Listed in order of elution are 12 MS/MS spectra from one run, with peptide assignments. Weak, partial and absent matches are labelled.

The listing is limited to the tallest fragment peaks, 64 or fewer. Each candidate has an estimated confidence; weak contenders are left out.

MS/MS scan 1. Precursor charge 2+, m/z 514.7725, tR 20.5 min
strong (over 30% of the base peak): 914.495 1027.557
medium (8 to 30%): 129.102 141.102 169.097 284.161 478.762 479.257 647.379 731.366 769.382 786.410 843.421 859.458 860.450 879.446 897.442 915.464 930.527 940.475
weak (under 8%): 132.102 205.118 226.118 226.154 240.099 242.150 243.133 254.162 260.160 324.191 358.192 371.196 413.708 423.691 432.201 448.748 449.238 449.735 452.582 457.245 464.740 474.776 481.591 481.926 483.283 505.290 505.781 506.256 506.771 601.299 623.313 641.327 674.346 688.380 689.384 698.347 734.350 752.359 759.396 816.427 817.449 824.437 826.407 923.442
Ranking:
* APTKNEQQL (confidence 95%)
Precursor mass error: +0.6 ppm
Source protein: Double-strand break repair protein MRE11 (MRE11, P49959)
Measured neutral mass: 1027.530 Da
Residues whose order the peaks leave open: K4-E6
Ion assignments: 132.102 y1 | 260.160 y2 | 759.396 y6 | 860.450 y7 | 479.257 y8²⁺ | 169.097 b2 | 641.327 b6 | 769.382 b7 | 897.442 b8 | 243.133 y2-NH3 | 371.196 y3-NH3 | 843.421 y7-NH3 | 940.475 y8-NH3 | 623.313 b6-H2O | 752.359 b7-NH3 | 141.102 a2 | 242.150 a3 | 506.256 p-NH3²⁺ | 698.347 internal PTKNEQ

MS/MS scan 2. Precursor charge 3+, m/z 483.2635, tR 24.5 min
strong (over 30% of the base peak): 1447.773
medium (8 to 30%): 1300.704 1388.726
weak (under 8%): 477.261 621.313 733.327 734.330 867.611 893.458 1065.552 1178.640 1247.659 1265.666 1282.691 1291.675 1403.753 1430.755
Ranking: no reliable match
Measured neutral mass: 1446.769 Da

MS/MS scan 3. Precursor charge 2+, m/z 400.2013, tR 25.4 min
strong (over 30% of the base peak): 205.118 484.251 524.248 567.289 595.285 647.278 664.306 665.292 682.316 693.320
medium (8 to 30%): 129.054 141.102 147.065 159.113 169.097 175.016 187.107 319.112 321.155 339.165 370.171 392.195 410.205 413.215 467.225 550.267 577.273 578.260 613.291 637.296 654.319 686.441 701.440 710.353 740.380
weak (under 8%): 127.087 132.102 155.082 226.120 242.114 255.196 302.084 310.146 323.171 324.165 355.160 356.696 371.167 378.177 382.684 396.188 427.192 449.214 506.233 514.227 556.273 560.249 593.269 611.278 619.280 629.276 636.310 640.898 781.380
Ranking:
* APGPSGQSV (confidence 95%)
Precursor mass error: +1.1 ppm
Source protein: Protein unc-119 homolog A (UNC119, Q13432)
Measured neutral mass: 798.388 Da
Residues whose order the peaks leave open: A1-P2
Ion assignments: 205.118 y2 | 169.097 b2 | 226.120 b3 | 323.171 b4 | 410.205 b5 | 467.225 b6 | 595.285 b7 | 682.316 b8 | 187.107 y2-H2O | 556.273 y6-H2O | 613.291 y7-H2O | 710.353 y8-H2O | 392.195 b5-H2O | 449.214 b6-H2O | 577.273 b7-H2O | 578.260 b7-NH3 | 664.306 b8-H2O | 665.292 b8-NH3 | 141.102 a2 | 567.289 a7 | 654.319 a8 | 127.087 internal PG-CO | 155.082 internal PG | 242.114 internal GPS | 339.165 internal PGPS | 370.171 internal PSGQ | 396.188 internal PGPSG | 524.248 internal PGPSGQ

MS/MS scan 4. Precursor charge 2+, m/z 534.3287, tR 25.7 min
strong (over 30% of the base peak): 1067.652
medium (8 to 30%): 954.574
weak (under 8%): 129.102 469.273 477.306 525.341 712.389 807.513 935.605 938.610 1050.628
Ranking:
* LPKPRMRGL (confidence 60%)
Measured neutral mass: 1066.643 Da
Ion assignments: 954.574 y8 | 712.389 y6-NH3 | 469.273 y8-NH3²⁺ | 1067.652 p

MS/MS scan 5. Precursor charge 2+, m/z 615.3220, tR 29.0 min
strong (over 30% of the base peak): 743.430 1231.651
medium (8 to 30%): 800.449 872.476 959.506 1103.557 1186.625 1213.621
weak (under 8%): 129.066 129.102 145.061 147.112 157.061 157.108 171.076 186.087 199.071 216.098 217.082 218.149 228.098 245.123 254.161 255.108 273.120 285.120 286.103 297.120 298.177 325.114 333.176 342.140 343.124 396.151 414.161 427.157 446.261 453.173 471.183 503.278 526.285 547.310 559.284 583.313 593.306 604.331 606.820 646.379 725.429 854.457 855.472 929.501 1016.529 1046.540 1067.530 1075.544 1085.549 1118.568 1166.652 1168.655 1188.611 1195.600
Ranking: none found
Measured neutral mass: 1228.629 Da

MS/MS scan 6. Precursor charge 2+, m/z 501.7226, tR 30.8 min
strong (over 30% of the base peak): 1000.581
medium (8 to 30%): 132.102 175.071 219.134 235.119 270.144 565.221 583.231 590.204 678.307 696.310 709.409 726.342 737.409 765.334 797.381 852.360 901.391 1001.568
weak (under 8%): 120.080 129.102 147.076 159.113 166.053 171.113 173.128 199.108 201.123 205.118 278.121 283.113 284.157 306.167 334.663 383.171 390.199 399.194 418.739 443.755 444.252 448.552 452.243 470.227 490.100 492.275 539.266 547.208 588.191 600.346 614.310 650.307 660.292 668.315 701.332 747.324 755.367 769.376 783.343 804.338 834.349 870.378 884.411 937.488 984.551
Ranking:
* TPTIPHCSM(ox) (confidence 45%)
* TPPPESSSSN (confidence 25%)
More than one peptide fits the precursor and some of the fragments.
Measured neutral mass: 1001.431 Da
Ion assignments under the best match: 166.053 y1 | 590.204 y5 | 804.338 y7 | 901.391 y8 | 199.108 b2 | 171.113 a2

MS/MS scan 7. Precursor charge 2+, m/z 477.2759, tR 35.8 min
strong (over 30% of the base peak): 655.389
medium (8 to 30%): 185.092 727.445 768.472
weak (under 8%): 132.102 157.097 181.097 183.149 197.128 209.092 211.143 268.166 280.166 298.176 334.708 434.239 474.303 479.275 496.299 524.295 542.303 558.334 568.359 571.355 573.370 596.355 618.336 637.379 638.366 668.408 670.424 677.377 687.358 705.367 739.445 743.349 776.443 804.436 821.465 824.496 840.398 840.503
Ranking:
* EPGPVRSVL (confidence 99%)
Precursor mass error: +3.2 ppm
Source protein: Katanin p80 WD40 repeat-containing subunit B1 (KATNB1, Q9BVA0)
Measured neutral mass: 952.537 Da
Residues whose order the peaks leave open: R6-V8
Ion assignments: 132.102 y1 | 474.303 y4 | 573.370 y5 | 670.424 y6 | 727.445 y7 | 824.496 y8 | 209.092 b2-H2O | 618.336 b6-H2O | 705.367 b7-H2O | 804.436 b8-H2O
Further peaks fit a co-eluting peptide: SPIPGRGGVL, 2+, precursor 476.78. Ions: 185.092 b2 | 298.176 b3 | 558.334 y6 | 655.389 y7 | 768.472 y8 | 821.465 b9

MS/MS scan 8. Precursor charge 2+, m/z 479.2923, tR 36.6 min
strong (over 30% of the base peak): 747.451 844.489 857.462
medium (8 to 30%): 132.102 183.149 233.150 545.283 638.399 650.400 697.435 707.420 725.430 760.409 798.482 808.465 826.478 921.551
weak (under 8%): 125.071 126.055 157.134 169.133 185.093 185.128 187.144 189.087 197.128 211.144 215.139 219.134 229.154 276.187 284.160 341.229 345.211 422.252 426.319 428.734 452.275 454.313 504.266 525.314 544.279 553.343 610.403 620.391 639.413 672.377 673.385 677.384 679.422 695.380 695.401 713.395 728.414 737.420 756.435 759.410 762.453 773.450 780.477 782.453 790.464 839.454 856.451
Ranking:
* IARLPSSTL (confidence 99%)
Precursor mass error: +4.8 ppm
Source protein: Kinesin-like protein KIF18B (KIF18B, Q86Y91)
Measured neutral mass: 956.570 Da
Residues whose order the peaks leave open: none
Ion assignments: 132.102 y1 | 233.150 y2 | 504.266 y5 | 773.450 y7 | 844.489 y8 | 185.128 b2 | 341.229 b3 | 454.313 b4 | 276.187 b5²⁺ | 638.399 b6 | 725.430 b7 | 826.478 b8 | 215.139 y2-H2O | 620.391 b6-H2O | 707.420 b7-H2O | 808.465 b8-H2O | 157.134 a2 | 426.319 a4 | 610.403 a6 | 697.435 a7 | 798.482 a8

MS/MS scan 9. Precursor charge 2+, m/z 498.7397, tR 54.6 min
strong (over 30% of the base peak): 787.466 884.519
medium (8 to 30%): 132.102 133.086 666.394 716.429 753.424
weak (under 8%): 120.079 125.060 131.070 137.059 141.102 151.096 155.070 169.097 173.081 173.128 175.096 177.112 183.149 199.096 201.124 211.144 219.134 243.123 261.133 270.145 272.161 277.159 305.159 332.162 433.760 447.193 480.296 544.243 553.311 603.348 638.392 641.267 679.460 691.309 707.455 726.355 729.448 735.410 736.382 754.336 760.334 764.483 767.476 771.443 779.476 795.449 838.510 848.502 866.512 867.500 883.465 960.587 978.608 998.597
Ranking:
* TPTM(ox)PFSSL (confidence 80%)
Measured neutral mass: 995.465 Da
Ion assignments: 132.102 y1 | 219.134 y2 | 447.193 b4 | 544.243 b5 | 691.309 b6 | 201.124 y2-H2O | 760.334 b7-H2O | 272.161 a3 | 120.079 immonium F

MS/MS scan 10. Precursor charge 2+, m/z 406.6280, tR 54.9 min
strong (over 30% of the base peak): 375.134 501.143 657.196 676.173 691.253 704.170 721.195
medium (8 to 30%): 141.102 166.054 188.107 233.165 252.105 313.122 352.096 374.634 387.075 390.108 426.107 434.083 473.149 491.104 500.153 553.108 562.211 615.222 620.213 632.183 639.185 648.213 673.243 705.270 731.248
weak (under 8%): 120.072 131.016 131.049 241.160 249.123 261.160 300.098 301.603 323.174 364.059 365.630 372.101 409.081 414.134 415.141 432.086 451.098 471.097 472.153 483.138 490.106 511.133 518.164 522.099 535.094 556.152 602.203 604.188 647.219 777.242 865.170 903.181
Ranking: unidentified
Measured neutral mass: 811.241 Da

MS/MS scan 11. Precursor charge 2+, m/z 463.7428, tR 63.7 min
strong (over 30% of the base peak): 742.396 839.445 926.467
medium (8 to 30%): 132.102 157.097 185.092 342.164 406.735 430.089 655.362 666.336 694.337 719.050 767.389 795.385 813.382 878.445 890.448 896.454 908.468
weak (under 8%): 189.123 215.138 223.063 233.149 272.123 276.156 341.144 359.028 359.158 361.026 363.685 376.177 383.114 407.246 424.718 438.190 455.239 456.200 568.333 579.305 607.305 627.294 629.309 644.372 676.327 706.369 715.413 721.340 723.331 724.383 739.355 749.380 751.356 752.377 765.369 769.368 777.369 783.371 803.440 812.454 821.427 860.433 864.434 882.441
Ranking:
* SIVSGYSTL (confidence 75%)
Measured neutral mass: 925.471 Da
Ion assignments: 132.102 y1 | 233.149 y2 | 627.294 y6 | 839.445 y8 | 607.305 b6 | 694.337 b7 | 795.385 b8 | 215.138 y2-H2O | 676.327 b7-H2O | 777.369 b8-H2O | 767.389 a8

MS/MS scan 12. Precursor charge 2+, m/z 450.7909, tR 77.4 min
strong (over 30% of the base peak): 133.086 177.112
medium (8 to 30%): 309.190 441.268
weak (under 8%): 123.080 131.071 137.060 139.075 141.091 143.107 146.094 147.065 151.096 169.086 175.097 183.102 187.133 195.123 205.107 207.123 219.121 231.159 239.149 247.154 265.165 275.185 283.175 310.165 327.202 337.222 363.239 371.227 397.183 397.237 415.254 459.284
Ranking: not identified
Measured neutral mass: 899.567 Da

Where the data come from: The sample material stems from Homo sapiens. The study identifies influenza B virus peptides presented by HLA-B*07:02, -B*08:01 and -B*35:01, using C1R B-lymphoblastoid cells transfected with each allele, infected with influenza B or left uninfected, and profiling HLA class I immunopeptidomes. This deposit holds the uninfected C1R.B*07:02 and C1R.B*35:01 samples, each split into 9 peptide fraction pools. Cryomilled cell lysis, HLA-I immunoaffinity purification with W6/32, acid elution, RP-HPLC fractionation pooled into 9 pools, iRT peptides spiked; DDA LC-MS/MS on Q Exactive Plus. Sample details: strain: C1R.B*07:02; material: B-lymphoblastoid cells; genotype: transfected with HLA-B*07:02; treatment: uninfected; extract: HLA class I peptides immunopurified with W6/32 antibody; fraction: pool 5. The samples were not digested with a protease.